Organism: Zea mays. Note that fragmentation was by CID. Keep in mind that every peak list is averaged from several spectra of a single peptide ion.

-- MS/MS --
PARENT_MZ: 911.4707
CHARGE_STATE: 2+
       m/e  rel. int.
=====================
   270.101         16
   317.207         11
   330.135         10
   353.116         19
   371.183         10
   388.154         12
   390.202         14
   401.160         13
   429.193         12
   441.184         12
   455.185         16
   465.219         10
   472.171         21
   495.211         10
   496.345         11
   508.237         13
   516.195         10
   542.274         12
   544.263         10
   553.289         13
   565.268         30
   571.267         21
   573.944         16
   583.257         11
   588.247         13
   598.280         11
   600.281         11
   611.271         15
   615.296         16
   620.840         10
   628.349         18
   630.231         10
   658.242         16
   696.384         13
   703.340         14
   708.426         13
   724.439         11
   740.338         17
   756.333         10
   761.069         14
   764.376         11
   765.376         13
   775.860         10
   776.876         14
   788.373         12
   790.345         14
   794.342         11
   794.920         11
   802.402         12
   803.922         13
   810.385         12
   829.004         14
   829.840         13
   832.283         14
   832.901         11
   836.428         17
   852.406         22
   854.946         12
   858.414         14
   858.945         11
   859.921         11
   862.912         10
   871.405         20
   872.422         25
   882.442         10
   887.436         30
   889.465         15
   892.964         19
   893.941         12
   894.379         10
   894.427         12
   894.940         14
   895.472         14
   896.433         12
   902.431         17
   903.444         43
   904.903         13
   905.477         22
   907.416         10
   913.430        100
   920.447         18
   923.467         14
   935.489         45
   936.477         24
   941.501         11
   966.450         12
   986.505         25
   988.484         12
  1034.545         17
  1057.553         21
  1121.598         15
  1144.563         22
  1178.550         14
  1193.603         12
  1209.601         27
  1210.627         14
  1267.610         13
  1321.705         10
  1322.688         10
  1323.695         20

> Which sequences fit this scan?
NKEELSSVVASLGGFER (prob. 99%)

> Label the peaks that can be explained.
508.237	y4+
565.268	y5+
620.840	b12-NH3++
765.376	y7+
788.373	b7+
836.428	y8+
887.436	b8+
902.431	prec-H2O++
935.489	y9+
936.477	y9+ isotope
986.505	b9+
1034.545	y10+
1057.553	b10+
1121.598	y11+
1144.563	b11+
1321.705	y13+
1322.688	y13+ isotope

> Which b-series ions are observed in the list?
b7, b8, b9, b10 and b11.

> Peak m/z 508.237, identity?
The signal at m/z 508.237 is annotated y4+: the last 4 residues (GFER), charge 1+.

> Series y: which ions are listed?
y4, y5, y7, y8, y9, y10, y11 and y13.